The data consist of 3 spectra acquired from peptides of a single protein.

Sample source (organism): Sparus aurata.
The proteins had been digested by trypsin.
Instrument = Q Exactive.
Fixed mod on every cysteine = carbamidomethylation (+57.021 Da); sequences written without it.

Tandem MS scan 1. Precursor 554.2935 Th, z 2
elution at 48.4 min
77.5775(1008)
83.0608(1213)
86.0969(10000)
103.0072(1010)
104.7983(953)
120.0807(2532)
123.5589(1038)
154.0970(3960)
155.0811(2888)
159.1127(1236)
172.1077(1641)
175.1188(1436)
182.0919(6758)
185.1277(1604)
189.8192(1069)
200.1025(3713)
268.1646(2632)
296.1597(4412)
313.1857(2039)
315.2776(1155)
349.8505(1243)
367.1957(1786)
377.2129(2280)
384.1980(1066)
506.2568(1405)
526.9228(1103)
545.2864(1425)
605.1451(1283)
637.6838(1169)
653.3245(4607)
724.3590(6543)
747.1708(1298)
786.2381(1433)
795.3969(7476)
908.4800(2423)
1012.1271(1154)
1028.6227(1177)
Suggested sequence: QAIAAFETTR
How sure: 0.99
Other candidates: none in contention
Ions assigned: 175.1188 [y1]; 377.2129 [y3]; 506.2568 [y4]; 653.3245 [y5]; 724.3590 [y6]; 795.3969 [y7]; 908.4800 [y8]; 200.1025 [b2]; 313.1857 [b3]; 182.0919 [b2-H2O]; 296.1597 [b3-NH3]; 367.1957 [b4-NH3]; 172.1077 [a2]; 545.2864 [precursor-H2O²⁺]; 185.1277 [AI internal]; 86.0969 [imm L/I]; 120.0807 [imm F]

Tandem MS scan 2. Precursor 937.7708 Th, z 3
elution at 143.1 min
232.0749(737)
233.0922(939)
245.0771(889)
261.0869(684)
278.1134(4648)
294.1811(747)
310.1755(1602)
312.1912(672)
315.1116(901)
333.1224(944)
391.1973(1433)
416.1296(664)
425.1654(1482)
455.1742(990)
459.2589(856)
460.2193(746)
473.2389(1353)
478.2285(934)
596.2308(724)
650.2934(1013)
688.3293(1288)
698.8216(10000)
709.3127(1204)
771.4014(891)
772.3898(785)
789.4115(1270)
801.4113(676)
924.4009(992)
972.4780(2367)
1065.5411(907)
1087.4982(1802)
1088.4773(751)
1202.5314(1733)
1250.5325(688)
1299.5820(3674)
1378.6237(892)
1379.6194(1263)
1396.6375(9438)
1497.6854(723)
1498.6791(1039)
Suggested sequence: YNLSPTIFFCATPPDDGNLSQYYK
How sure: 0.99
Other candidates: none in contention
Ions assigned: 310.1755 [y2]; 473.2389 [y3]; 688.3293 [y5]; 801.4113 [y6]; 972.4780 [y8]; 1087.4982 [y9]; 1202.5314 [y10]; 1299.5820 [y11]; 650.2934 [y11²⁺]; 1396.6375 [y12]; 698.8216 [y12²⁺]; 1497.6854 [y13]; 278.1134 [b2]; 391.1973 [b3]; 478.2285 [b4]; 789.4115 [b7]; 1378.6237 [y12-H2O]; 1379.6194 [y12-NH3]; 261.0869 [b2-NH3]; 460.2193 [b4-H2O]; 771.4014 [b7-H2O]; 772.3898 [b7-NH3]; 1065.5411 [b9-H2O]; 232.0749 [CA internal]; 294.1811 [PTI-H2O internal]; 312.1912 [PTI internal]; 315.1116 [CAT-H2O internal]; 333.1224 [CAT internal]; 425.1654 [PPDD internal]; 455.1742 [FFC internal]; 459.2589 [PTIF internal]; 596.2308 [PPDDGN internal]; 1498.6791 [y13 M+1]

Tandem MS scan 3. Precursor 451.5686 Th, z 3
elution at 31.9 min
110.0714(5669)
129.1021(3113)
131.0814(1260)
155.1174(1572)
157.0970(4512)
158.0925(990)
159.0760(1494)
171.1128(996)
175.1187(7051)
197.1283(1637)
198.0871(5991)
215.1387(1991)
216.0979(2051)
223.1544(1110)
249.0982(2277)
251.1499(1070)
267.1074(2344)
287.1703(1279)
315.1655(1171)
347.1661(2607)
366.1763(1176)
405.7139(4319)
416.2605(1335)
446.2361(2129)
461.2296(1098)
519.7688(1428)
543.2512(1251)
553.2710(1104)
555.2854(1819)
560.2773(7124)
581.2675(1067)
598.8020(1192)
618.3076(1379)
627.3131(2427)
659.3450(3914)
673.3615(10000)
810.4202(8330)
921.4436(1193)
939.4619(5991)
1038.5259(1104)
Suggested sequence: VGSAVEHLNVGDR
How sure: 0.99
Other candidates: none in contention
Ions assigned: 175.1187 [y1]; 347.1661 [y3]; 446.2361 [y4]; 560.2773 [y5]; 673.3615 [y6]; 810.4202 [y7]; 405.7139 [y7²⁺]; 939.4619 [y8]; 1038.5259 [y9]; 519.7688 [y9²⁺]; 555.2854 [y10²⁺]; 598.8020 [y11²⁺]; 627.3131 [y12²⁺]; 157.0970 [b2]; 315.1655 [b4]; 158.0925 [y1-NH3]; 543.2512 [y5-NH3]; 921.4436 [y8-H2O]; 461.2296 [y8-H2O²⁺]; 618.3076 [y12-H2O²⁺]; 129.1021 [a2]; 287.1703 [a4]; 131.0814 [SA-CO internal]; 159.0760 [SA internal]; 171.1128 [AV internal]; 198.0871 [GSA-H2O internal]; 216.0979 [GSA internal]; 223.1544 [HL-CO internal]; 249.0982 [EH-H2O internal]; 251.1499 [HL internal]; 267.1074 [EH internal]; 366.1763 [VEH internal]; 110.0714 [imm H]

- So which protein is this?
  Sorbitol dehydrogenase (SORD, A0A671VAM2).

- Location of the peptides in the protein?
  VGSAVEHLNVGDR (75-87), YNLSPTIFFCATPPDDGNLSQYYK (107-130), QAIAAFETTR (327-336).

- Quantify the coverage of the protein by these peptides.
  13% coverage, from 47 of 354 residues.